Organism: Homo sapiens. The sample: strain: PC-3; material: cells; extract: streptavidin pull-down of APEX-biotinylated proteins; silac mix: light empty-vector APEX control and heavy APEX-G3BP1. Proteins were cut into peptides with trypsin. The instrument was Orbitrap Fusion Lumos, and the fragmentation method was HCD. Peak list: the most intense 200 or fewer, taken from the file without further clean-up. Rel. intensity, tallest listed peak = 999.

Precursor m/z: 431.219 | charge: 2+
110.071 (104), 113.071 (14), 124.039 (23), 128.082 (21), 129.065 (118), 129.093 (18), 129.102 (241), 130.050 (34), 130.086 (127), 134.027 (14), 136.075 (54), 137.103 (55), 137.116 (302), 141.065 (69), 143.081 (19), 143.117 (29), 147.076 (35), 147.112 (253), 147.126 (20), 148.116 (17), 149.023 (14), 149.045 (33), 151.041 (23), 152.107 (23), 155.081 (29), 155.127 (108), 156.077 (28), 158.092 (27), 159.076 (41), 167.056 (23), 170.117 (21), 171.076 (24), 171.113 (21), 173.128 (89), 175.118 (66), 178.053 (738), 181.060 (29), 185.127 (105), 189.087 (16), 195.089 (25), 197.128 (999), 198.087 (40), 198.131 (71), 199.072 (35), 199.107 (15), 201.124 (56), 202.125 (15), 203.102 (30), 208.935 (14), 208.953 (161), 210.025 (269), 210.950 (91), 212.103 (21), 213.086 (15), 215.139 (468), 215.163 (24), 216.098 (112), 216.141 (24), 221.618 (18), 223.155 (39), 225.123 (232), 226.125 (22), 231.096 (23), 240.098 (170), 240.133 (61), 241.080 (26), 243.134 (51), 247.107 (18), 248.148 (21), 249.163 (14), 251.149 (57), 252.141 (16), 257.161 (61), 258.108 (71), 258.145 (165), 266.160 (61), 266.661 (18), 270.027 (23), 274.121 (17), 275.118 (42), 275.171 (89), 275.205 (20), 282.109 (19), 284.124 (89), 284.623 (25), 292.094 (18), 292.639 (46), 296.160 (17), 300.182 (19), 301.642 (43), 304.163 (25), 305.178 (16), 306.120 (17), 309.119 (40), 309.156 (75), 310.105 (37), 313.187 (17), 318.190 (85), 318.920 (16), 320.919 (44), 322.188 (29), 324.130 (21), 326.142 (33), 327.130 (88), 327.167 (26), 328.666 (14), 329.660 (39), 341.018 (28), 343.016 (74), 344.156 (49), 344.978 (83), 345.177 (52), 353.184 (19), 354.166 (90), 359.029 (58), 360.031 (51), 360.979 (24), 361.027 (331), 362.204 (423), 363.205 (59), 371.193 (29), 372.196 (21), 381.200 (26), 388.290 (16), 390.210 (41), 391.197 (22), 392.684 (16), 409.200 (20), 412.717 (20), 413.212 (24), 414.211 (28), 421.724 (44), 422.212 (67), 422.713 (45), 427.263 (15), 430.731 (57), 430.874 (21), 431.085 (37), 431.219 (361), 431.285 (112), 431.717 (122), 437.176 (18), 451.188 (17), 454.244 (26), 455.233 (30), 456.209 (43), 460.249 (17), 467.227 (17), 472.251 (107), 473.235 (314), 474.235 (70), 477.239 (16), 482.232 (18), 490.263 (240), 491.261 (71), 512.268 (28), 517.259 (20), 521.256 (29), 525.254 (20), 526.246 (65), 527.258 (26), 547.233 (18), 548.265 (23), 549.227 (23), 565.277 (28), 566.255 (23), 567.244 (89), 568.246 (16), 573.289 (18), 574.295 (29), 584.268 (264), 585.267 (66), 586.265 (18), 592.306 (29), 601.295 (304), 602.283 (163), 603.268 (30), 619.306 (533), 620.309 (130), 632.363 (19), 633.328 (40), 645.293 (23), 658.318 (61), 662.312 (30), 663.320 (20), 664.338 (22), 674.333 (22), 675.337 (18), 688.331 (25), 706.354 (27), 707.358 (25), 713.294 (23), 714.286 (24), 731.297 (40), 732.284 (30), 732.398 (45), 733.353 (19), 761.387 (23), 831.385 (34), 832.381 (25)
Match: ELEQSQK
Confidence: 0.99
Other candidates: none close
Modified residues: none
Elemental formula: C35H60N10O15
Matched intensity: 36%
Bonds covered: 5 of 6
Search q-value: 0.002
Protein's organism: Homo sapiens
Neutral mass: 860.423 Da
Peak annotations:
| m/z | ion |
|---|---|
| 147.11 | y(1) |
| 275.17 | y(2) |
| 362.20 | y(3) |
| 490.26 | y(4) |
| 619.31 | y(5) |
| 243.13 | b(2) |
| 129.10 | y(1)-H2O |
| 130.09 | y(1)-NH3 |
| 257.16 | y(2)-H2O |
| 258.15 | y(2)-NH3 |
| 345.18 | y(3)-NH3 |
| 472.25 | y(4)-H2O |
| 473.24 | y(4)-NH3 |
| 601.30 | y(5)-H2O |
| 602.28 | y(5)-NH3 |
| 301.64 | y(5)-NH3++ |
| 225.12 | b(2)-H2O |
| 354.17 | b(3)-H2O |
| 215.14 | a(2) |
| 422.21 | precursor-H2O++ |
| 431.22 | precursor++ |
| 344.16 | int QSQ |
| 353.18 | int LEQ-H2O |
| 371.19 | int LEQ |
| 148.12 | y(1) isotope |
| 216.14 | a(2) isotope |
| 226.13 | b(2)-H2O isotope |
| 363.21 | y(3) isotope |
| 422.71 | precursor-H2O++ isotope |
| 431.72 | precursor++ isotope |
| 474.24 | y(4)-NH3 isotope |
| 620.31 | y(5) isotope |